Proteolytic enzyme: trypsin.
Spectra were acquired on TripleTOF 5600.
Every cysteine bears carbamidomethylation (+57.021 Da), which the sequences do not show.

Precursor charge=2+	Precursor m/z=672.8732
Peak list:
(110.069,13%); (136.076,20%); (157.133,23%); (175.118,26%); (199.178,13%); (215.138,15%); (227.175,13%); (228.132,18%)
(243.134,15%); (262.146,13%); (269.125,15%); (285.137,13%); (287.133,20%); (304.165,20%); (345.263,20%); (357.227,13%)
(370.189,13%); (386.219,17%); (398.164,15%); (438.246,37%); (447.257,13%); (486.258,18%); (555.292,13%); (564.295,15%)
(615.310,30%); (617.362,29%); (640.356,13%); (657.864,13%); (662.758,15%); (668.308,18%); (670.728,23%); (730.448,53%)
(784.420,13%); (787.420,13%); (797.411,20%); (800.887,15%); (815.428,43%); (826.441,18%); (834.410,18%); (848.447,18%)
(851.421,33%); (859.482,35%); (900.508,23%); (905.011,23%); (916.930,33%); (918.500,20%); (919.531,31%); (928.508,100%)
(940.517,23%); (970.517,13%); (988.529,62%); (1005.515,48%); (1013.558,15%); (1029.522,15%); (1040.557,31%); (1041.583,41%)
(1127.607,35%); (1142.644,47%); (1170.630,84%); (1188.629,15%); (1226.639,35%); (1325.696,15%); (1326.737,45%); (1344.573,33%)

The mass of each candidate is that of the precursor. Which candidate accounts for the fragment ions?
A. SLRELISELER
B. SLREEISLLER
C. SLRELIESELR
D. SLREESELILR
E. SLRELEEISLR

Select B (SLREEISLLER). Matched b and y ions: 9 for A, 13 for B, 7 for C, 8 for D and 8 for E.

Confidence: 0.90
What each peak is: 928.508 b8; 1170.630 b10; 988.529 y8; 730.448 y6; 1142.644 a10; 815.428 b7; 1041.583 b9; 859.482 y7; 1127.607 y9-17; 615.310 b5; 617.362 y5; 175.118 y1; 900.508 a8; 287.133 y2-17; 304.165 y2; 797.411 b7-18; 486.258 b4; 970.517 y8-18; 357.227 b3